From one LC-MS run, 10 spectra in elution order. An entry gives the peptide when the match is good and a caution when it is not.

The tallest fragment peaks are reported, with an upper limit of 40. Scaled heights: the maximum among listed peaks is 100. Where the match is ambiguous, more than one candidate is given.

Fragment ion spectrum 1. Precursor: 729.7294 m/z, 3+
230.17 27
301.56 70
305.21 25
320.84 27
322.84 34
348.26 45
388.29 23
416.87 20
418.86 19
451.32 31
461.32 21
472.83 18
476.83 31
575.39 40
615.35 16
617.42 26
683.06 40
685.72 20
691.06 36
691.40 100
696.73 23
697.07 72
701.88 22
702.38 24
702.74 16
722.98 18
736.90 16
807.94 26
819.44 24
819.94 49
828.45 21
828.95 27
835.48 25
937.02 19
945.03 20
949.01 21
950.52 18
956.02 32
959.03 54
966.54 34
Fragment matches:
451.32	y1
835.48	y5
701.88	y10++
461.32	b1
617.42	b2
819.44	b12-H3PO4++
696.73	prec-H3PO4+++
305.21	tag ion
697.07	prec-H3PO4+++ isotope
702.38	y10++ isotope
819.94	b12-H3PO4++ isotope
Likeliest peptide: [+304.2071]-RRS[+79.9663]PEQGRPSAEK[+304.2071] picked at isotope +1
Estimated confidence: 0.60
Next best: something else (prob. 0.40)

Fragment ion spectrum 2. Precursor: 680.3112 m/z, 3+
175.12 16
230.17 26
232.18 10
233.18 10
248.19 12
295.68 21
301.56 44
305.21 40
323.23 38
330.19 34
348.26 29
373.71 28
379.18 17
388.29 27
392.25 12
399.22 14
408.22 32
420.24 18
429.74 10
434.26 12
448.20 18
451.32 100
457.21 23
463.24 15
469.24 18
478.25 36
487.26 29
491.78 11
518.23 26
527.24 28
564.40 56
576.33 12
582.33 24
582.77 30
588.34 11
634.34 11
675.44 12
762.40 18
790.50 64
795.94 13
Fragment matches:
451.32	y1
564.40	y2
790.50	y4
434.26	b1
295.68	b2++
379.18	b3++
675.44	y3-H2O
330.19	b3-H3PO4++
373.71	b4-H3PO4++
457.21	b5-H3PO4++
305.21	tag ion
Likeliest peptide: [+304.2071]-ERS[+79.9663]SS[+79.9663]AS[+79.9663]PELK[+304.2071]
Estimated confidence: 0.90
Next best: [+304.2071]-ERS[+79.9663]S[+79.9663]SAS[+79.9663]PELK[+304.2071] (prob. 0.05)

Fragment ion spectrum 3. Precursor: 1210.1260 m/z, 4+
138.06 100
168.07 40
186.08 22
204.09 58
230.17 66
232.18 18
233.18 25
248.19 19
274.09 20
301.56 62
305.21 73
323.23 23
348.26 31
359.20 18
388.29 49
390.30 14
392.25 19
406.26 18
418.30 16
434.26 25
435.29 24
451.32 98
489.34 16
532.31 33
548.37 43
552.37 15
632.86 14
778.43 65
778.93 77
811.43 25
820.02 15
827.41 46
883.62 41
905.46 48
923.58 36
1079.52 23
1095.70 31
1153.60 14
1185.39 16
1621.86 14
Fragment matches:
451.32	y1
883.62	y2
1095.70	y4
434.26	b1
923.58	b3
632.86	b6++
1621.86	b9
811.43	b9++
820.02	y6-H2O++
406.26	a1
305.21	tag ion
Likeliest peptide: [+304.2071]-EGK[+304.2071]PEDEVEPEDEEK[+304.2071]S[+79.9663]DEDEK[+304.2071]PDK[+304.2071]K[+304.2071] picked at isotope +2
Estimated confidence: 0.90

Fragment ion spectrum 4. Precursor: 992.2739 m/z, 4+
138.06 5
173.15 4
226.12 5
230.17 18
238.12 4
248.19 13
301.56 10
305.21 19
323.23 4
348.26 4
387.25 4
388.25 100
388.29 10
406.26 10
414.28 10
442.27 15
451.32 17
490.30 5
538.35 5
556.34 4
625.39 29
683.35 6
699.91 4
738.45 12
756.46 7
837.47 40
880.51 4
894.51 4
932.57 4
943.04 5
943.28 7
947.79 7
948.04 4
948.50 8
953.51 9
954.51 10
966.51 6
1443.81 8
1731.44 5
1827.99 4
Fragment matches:
451.32	y1
538.35	y2
625.39	y3
837.47	y5
966.51	y6
699.91	y7++
756.46	y8++
943.04	y12++
948.50	y6-H2O
556.34	b3-H3PO4
305.21	tag ion
Likeliest peptide: [+304.2071]-T[+79.9663]PALS[+79.9663]PQRPLTTQQPQSGTLK[+304.2071]EPDSSK[+304.2071] picked at isotope +1
Estimated confidence: 0.60
Next best: [+304.2071]-T[+79.9663]PALSPQRPLTT[+79.9663]QQPQSGTLK[+304.2071]EPDSSK[+304.2071] picked at isotope +1 (prob. 0.05); [+304.2071]-T[+79.9663]PALSPQRPLT[+79.9663]TQQPQSGTLK[+304.2071]EPDSSK[+304.2071] picked at isotope +1 (prob. 0.05); something else (prob. 0.30)

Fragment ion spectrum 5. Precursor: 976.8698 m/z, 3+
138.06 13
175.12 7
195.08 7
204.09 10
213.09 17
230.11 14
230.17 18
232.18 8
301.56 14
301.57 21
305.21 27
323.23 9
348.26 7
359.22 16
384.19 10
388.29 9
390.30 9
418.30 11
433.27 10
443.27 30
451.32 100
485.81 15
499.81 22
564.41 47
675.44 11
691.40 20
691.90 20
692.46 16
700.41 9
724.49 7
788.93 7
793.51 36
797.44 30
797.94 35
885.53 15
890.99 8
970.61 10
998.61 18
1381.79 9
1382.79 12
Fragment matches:
451.32	y1
564.41	y2
692.46	y3
793.51	y4
433.27	b1
359.22	b3++
675.44	y3-NH3
700.41	b3-NH3
885.53	b5-H3PO4
443.27	b5-H3PO4++
998.61	b6-H3PO4
499.81	b6-H3PO4++
1381.79	b10-H3PO4
691.40	b10-H3PO4++
797.44	b12-H3PO4++
213.09	int(PD)
230.11	int(TQ)
384.19	int(PTAN)
305.21	tag ion
691.90	b10-H3PO4++ isotope
797.94	b12-H3PO4++ isotope
1382.79	b10-H3PO4 isotope
Likeliest peptide: [+304.2071]-QQRVS[+79.9663]LPTANPDVSSGITQIK[+304.2071] picked at isotope +1
Estimated confidence: 0.99

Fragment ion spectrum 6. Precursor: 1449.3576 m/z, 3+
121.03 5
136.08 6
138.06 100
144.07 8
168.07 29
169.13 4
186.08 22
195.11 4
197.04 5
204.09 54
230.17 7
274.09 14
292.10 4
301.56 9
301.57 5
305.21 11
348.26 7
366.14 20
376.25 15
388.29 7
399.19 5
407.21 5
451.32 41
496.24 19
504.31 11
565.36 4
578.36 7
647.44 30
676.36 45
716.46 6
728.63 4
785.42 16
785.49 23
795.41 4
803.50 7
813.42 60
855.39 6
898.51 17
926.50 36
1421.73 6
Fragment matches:
451.32	y1
647.44	y3
376.25	b1
504.31	b2
676.36	b4
813.42	b5
407.21	b5++
926.50	b6
1421.73	b11
716.46	y4-H3PO4
803.50	y5-H3PO4
795.41	b5-H2O
348.26	a1
785.42	a5
898.51	a6
195.11	int(PP)
399.19	int(PVSD)
496.24	int(PPVSD)
136.08	Y immonium
305.21	tag ion
Likeliest peptide: [+304.2071]-AQGDHLPPVSDPFDNNNQIAYVDQSDSVDSS[+79.9663]PVK[+304.2071] picked at isotope +2
Estimated confidence: 0.75
Next best: something else (prob. 0.25)

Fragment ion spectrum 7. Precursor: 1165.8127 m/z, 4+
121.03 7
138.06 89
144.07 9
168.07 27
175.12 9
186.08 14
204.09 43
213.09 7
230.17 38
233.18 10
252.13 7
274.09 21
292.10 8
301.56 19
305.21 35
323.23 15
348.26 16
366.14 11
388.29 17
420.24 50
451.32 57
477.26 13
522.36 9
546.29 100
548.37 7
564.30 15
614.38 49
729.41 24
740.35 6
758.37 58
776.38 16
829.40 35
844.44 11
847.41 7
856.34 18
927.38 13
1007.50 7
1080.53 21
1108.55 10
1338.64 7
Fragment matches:
451.32	y1
614.38	y2
729.41	y3
844.44	y4
1007.50	y5
1108.55	y6
1338.64	y8
420.24	b1
477.26	b2
856.34	b5
927.38	b6
546.29	b3-H3PO4
758.37	b5-H3PO4
829.40	b6-H3PO4
213.09	int(PD)
305.21	tag ion
Likeliest peptide: [+304.2071]-DGS[+79.9663]PDAPAT[+79.9663]PEK[+304.2071]EEVAFSEYK[+304.2071]TETYDDYK[+304.2071] picked at isotope +1
Estimated confidence: 0.65
Next best: [+304.2071]-DGS[+79.9663]PDAPATPEK[+304.2071]EEVAFS[+79.9663]EYK[+304.2071]TETYDDYK[+304.2071] picked at isotope +1 (prob. 0.15); [+304.2071]-DGS[+79.9663]PDAPATPEK[+304.2071]EEVAFSEY[+79.9663]K[+304.2071]TETYDDYK[+304.2071] picked at isotope +1 (prob. 0.05)

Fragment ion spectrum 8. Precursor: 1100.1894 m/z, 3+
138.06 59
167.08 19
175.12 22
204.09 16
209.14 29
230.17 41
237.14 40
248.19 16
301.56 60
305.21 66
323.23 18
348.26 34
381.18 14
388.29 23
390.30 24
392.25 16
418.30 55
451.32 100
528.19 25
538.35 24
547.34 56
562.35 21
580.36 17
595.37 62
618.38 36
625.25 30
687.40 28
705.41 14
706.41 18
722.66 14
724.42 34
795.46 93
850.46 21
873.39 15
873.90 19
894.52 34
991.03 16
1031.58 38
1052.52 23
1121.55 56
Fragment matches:
451.32	y1
538.35	y2
595.37	y3
724.42	y4
795.46	y5
894.52	y6
1031.58	y7
991.03	y16++
418.30	b1
547.34	b2
618.38	b3
705.41	b4
706.41	y4-H2O
687.40	b4-H2O
850.46	b5-H2O
1052.52	b7-H3PO4
390.30	a1
209.14	int(VH-CO)
237.14	int(VH)
381.18	int(PPGE)
528.19	int(PGEED)
625.25	int(PPGEED)
305.21	tag ion
Likeliest peptide: [+304.2071]-LEASYS[+79.9663]DS[+79.9663]PPGEEDLLVHVAEGSK[+304.2071] picked at isotope +1
Estimated confidence: 0.95

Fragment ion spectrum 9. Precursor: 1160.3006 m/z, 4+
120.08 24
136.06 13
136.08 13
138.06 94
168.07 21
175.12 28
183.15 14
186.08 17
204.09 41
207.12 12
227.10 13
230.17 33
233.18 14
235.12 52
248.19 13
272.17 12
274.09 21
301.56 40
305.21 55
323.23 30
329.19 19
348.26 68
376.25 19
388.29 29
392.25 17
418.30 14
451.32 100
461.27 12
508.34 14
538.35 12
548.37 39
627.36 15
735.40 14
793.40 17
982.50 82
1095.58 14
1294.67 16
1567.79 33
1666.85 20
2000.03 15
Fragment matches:
175.12	y1
329.19	y3
627.36	y7
982.50	y10
1095.58	y11
1294.67	y13
1567.79	y15
1666.85	y16
2000.03	y19
392.25	b1
461.27	b2-H3PO4
305.21	tag ion
Likeliest peptide: [+304.2071]-SS[+79.9663]GS[+79.9663]SSQK[+304.2071]TT[+79.9663]PEGSELNIPHVVSWAQIPEEAGVAPGR
Estimated confidence: 0.10
Next best: [+304.2071]-SS[+79.9663]GSSSQK[+304.2071]TT[+79.9663]PEGS[+79.9663]ELNIPHVVSWAQIPEEAGVAPGR (prob. 0.05); [+304.2071]-SS[+79.9663]GSSS[+79.9663]QK[+304.2071]TT[+79.9663]PEGSELNIPHVVSWAQIPEEAGVAPGR (prob. 0.05); [+304.2071]-SS[+79.9663]GSS[+79.9663]SQK[+304.2071]TT[+79.9663]PEGSELNIPHVVSWAQIPEEAGVAPGR (prob. 0.05); something else (prob. 0.75)

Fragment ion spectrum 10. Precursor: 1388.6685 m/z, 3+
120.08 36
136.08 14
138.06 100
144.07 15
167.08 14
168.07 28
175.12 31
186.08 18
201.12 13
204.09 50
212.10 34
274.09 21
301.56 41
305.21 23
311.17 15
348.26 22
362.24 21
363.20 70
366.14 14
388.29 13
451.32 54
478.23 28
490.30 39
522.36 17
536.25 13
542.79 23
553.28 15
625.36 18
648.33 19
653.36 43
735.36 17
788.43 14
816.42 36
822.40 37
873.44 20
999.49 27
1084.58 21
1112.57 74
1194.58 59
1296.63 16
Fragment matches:
175.12	y1
363.20	y3
478.23	y4
648.33	y6
735.36	y7
822.40	y8
1194.58	y11
362.24	b1
490.30	b2
653.36	b3
816.42	b4
873.44	b5
999.49	b7-H3PO4
1112.57	b8-H3PO4
625.36	a3
788.43	a4
212.10	int(PN)
311.17	int(PNV)
553.28	int(PNVNQ)
120.08	F immonium
136.08	Y immonium
305.21	tag ion
Likeliest peptide: [+304.2071]-GQYYGGS[+79.9663]LPNVNQIGSSSVDLAFQTPFQSSGLDTSR picked at isotope +2
Estimated confidence: 0.65
Next best: [+304.2071]-GQYYGGSLPNVNQIGSSSVDLAFQT[+79.9663]PFQSSGLDTSR picked at isotope +2 (prob. 0.10); something else (prob. 0.25)

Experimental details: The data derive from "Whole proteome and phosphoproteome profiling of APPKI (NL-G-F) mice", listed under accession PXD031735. Origin (species): Mus musculus. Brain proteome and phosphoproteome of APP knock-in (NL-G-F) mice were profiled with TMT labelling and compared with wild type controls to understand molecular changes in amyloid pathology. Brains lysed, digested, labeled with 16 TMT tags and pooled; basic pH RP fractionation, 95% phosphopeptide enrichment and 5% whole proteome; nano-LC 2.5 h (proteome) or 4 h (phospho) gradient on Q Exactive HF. Enzyme: trypsin. Note that the data were acquired on Q Exactive HF with HCD fragmentation.